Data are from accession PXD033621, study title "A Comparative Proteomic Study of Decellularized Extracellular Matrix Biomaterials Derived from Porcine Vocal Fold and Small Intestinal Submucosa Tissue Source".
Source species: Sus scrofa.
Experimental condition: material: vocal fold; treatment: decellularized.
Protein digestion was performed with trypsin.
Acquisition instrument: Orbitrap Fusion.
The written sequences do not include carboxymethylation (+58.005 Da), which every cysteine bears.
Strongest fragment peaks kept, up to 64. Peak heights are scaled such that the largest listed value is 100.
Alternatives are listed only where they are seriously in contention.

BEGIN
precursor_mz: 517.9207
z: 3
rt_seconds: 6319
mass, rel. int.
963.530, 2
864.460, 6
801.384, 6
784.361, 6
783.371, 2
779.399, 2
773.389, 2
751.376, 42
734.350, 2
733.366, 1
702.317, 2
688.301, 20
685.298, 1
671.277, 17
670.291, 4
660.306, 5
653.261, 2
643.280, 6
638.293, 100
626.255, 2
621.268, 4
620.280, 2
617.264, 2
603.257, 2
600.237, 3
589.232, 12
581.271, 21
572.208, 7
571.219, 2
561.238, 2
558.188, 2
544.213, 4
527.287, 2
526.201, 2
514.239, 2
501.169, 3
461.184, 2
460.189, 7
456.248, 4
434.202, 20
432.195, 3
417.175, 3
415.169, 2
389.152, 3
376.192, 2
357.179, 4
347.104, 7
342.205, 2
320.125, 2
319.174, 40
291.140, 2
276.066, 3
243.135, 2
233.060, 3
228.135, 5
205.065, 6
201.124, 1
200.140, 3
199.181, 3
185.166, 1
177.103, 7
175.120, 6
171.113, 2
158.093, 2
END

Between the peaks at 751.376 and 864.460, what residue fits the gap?
Measured gap 113.084 versus residue mass 113.084: a match to leucine or isoleucine (L/I).

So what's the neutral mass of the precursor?
Applying (m/z − 1.00728) × 3 yields 1550.740 Da.

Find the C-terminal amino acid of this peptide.
Arginine, symbol R.

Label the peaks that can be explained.
158.09 [y(1)-NH3], 171.11 [internal-LG], 175.12 [y(1)], 200.14 [internal-NL-CO], 205.07 [a(2)], 228.14 [internal-NL], 233.06 [b(2)], 243.14 [internal-LE], 276.07 [internal-CN], 291.14 [y(5)^2+], 319.17 [y(3)], 320.13 [internal-GFD], 342.21 [internal-LEV], 347.10 [b(3)], 357.18 [internal-NLE], 376.19 [y(7)^2+], 389.15 [internal-CNL], 417.18 [y(4)-NH3], 432.20 [a(4)], 434.20 [y(4)], 456.25 [internal-NLEV], 460.19 [b(4)], 561.24 [a(5)], 571.22 [b(5)-H2O], 572.21 [b(5)-NH3], 581.27 [y(5)], 589.23 [b(5)], 620.28 [y(6)-H2O], 621.27 [y(6)-NH3], 638.29 [y(6)], 660.31 [a(6)], 670.29 [b(6)-H2O], 671.28 [b(6)-NH3], 688.30 [b(6)], 733.37 [y(7)-H2O], 734.35 [y(7)-NH3], 751.38 [y(7)], 773.39 [a(7)], 783.37 [b(7)-H2O], 784.36 [b(7)-NH3], 801.38 [b(7)], 864.46 [y(8)], 963.53 [y(9)]

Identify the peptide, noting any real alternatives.
ACNLEVILGFDGSR
Posterior probability: 0.99

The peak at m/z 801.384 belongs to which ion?
m/z 801.384 represents b(7), namely the first 7 residues (ACNLEVI), charge 1+.

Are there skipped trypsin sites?
Zero.

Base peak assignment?
m/z 638.293 is identified as y(6), representing the last 6 residues (GFDGSR), charge 1+.